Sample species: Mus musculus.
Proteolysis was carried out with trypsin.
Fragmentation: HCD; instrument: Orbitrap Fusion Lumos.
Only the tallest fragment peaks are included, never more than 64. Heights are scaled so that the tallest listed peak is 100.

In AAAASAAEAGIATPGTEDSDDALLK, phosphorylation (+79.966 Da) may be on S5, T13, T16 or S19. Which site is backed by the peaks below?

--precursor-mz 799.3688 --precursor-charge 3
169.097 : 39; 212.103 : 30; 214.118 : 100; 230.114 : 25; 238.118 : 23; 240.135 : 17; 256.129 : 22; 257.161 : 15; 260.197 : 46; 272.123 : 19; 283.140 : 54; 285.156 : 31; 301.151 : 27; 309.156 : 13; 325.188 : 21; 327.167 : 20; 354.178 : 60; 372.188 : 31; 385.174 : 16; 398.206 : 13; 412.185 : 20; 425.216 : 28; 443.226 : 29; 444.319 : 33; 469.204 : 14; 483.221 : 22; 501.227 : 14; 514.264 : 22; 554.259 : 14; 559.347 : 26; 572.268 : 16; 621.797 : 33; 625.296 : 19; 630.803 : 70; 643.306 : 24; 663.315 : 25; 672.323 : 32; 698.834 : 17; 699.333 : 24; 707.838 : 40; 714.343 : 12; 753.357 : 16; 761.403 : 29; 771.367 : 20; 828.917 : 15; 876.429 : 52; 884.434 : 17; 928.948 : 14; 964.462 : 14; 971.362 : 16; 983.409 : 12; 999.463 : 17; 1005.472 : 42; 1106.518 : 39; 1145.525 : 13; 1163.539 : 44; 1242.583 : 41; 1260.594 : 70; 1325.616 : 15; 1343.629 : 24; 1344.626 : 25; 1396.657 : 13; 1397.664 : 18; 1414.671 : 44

The modification is placed on T13, which gives AAAASAAEAGIAT(ph)PGTEDSDDALLK. T13 accounts for y12²⁺ at 630.803, y11 at 1163.539 and y12 at 1260.594, which T16 cannot do. The observation of y12²⁺ at 630.803, y8 at 876.429 and y12 at 1260.594 is consistent with T13 and inconsistent with S19. Checked against b5 at 372.188, b6 at 443.226 and b8 at 643.306: T13 fits, no fit for S5.

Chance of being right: 99%
Peak assignments: 212.103 is int. AAS-H2O; 214.118 is b3; 230.114 is int. AAS; 238.118 is int. PGT-H2O; 256.129 is int. PGT; 257.161 is a4; 260.197 is y2; 272.123 is int. AAE; 285.156 is b4; 301.151 is int. AAAS; 354.178 is b5-H2O; 372.188 is b5; 385.174 is int. PGTE; 425.216 is b6-H2O; 443.226 is b6; 444.319 is y4; 514.264 is b7; 559.347 is y5; 621.797 is y12-H2O²⁺; 625.296 is b8-H2O; 630.803 is y12²⁺; 643.306 is b8; 672.323 is y13-H3PO4²⁺; 707.838 is y14-H3PO4²⁺; 714.343 is b9; 753.357 is b10-H2O; 761.403 is y7; 771.367 is b10; 876.429 is y8; 1005.472 is y9; 1106.518 is y10; 1145.525 is y11-H2O; 1163.539 is y11; 1242.583 is y12-H2O; 1260.594 is y12; 1343.629 is y13-H3PO4; 1344.626 is y13-H3PO4 isotope; 1414.671 is y14-H3PO4